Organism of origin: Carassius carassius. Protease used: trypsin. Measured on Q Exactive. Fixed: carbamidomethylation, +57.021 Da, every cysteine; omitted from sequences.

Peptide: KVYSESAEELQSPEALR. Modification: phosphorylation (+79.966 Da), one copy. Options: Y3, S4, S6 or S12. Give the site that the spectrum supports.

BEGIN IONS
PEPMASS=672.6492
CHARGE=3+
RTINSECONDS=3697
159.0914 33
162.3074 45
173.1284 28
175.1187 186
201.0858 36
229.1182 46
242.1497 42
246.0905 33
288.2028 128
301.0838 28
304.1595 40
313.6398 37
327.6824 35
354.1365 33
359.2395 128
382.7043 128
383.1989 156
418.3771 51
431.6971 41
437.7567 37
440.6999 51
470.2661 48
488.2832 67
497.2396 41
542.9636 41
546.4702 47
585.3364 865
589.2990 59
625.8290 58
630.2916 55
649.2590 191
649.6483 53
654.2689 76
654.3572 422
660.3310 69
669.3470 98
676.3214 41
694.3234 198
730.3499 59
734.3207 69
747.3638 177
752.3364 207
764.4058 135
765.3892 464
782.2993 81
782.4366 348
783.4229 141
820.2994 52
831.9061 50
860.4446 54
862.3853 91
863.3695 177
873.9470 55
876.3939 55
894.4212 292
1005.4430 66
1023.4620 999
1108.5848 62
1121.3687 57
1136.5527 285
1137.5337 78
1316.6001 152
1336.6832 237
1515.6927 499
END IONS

The signal assigned to b7 at 765.3892, b8 at 894.4212 and b9 at 1023.4620 is compatible with S12 and not with S6. With the modification on S12 there is a fit to b7 at 765.3892, b8 at 894.4212 and b9 at 1023.4620; with it on S4 there is not. S12 accounts for b7 at 765.3892, b8 at 894.4212 and b9 at 1023.4620, which Y3 cannot do. The site is S12: KVYSESAEELQS(ph)PEALR.

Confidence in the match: firm
Peak assignments:
y1	175.12
int(AE)	201.09
int(LQ)	242.15
y2	288.20
b5++	304.16
y6-H3PO4++	327.68
y3	359.24
b7++	383.20
y7-H2O++	431.70
y7++	440.70
y4-H2O	470.27
y4	488.28
y8++	497.24
y5	585.34
b5-H2O	589.30
y6-H3PO4	654.36
b6-H2O	676.32
y6-H2O	734.32
b7-H2O	747.36
y6	752.34
b7	765.39
y7-H2O	862.39
y7-NH3	863.37
b8	894.42
b9-H2O	1005.44
b9	1023.46
b10	1136.55